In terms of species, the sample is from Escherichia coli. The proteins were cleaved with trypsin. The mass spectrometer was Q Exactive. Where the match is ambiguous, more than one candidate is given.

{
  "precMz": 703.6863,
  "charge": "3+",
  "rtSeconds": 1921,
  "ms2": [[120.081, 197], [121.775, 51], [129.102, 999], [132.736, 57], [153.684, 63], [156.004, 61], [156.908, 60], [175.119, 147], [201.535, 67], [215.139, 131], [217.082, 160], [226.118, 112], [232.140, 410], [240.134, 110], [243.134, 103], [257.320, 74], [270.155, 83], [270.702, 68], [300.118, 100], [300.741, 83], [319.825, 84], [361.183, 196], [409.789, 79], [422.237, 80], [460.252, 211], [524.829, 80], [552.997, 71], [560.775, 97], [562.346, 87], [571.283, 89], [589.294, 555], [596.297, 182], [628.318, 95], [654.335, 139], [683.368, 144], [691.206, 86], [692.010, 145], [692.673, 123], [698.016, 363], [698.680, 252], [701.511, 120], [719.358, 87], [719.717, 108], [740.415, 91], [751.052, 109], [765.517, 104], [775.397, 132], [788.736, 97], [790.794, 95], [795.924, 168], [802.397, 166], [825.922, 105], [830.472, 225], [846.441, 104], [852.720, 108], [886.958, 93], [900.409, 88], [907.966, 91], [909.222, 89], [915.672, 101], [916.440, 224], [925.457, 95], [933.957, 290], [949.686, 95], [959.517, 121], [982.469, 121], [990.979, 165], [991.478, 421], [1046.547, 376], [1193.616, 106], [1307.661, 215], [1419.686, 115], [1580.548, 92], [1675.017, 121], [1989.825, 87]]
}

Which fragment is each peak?
y(1): 175.12
y(2): 232.14
y(3): 361.18
y(4): 460.25
y(5): 589.29
y(7): 830.47
y(8): 959.52
y(9): 1046.55
y(10): 1193.62
y(11): 1307.66
y(11)^2: 654.34
y(13)^2: 775.40
y(14)^2: 825.92
y(16)^2: 933.96
y(17)^2: 990.98
b(7): 802.40
b(8): 916.44
y(5)-H2O: 571.28
y(12)-NH3: 1419.69
y(17)-NH3^2: 982.47
b(2)-NH3: 226.12
p-NH3^3: 698.02
internal TL: 215.14
internal SE: 217.08
internal LE: 243.13
immonium F: 120.08

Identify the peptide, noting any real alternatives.
KNSETLENFSEKLEVEGR [secure]

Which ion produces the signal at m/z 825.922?
The peak at m/z 825.922 is the ion y(14)^2, which here means the last 14 residues (TLENFSEKLEVEGR), charge 2+.

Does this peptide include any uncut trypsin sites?
Missed after K1 and K12; count 2.

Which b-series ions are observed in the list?
b7 and b8.